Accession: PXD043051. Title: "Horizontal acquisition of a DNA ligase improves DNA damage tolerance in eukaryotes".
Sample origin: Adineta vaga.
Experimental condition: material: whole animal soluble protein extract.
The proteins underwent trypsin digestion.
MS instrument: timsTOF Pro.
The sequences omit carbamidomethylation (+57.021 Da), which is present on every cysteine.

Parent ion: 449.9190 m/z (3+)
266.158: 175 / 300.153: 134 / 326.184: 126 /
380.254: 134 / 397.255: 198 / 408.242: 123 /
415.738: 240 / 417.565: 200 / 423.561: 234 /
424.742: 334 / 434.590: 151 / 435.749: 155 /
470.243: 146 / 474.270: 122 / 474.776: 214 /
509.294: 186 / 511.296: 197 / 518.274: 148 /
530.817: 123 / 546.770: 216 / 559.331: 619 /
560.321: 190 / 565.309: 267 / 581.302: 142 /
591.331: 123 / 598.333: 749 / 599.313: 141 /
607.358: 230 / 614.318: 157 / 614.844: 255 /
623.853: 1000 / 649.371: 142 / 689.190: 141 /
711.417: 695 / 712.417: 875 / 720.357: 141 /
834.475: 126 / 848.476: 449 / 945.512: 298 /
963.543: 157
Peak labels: 300.153 = int. EGL, 397.255 = y(3), 415.738 = y(7)-H2O++, 424.742 = y(7)++, 474.270 = y(8)++, 511.296 = y(4), 530.817 = y(9)++, 559.331 = y(10)++, 581.302 = y(5)-NH3, 598.333 = y(5), 614.844 = y(11)-H2O++, 623.853 = y(11)++, 711.417 = y(6), 848.476 = y(7)
First choice: TEGLVHISNIHK
Confidence in the match: 99%
Error: +3.4 ppm
Bond coverage: 9 of 11
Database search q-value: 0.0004